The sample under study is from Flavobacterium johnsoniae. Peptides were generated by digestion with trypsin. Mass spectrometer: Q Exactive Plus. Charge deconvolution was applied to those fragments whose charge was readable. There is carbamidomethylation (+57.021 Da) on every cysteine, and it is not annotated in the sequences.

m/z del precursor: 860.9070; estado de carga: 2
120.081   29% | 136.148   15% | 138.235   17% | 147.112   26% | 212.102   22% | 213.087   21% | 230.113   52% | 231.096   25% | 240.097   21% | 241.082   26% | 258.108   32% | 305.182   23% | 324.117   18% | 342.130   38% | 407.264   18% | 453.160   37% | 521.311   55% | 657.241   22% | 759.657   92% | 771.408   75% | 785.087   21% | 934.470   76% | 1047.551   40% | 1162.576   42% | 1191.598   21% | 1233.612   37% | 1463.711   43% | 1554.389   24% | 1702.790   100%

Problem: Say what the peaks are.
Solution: 147.112 (y1 +K), 407.264 (y3 +FL), 521.311 (y4 +N), 771.408 (y6 +SY), 934.470 (y7 +Y), 1047.551 (y8 +L), 1162.576 (y9 +D), 1233.612 (y10 +A), 1463.711 (y12 +TE), 258.108 (b2 +QE), 240.097 (b2-H2O), 241.082 (b2-NH3), 342.130 (b3-NH3), 657.241 (b6-NH3), 230.113 (a2), 213.087 (int. ET-H2O), 231.096 (int. ET), 120.081 (Imm-F)

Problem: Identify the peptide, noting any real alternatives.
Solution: QETEADLYSYNFLK (very high, 99%)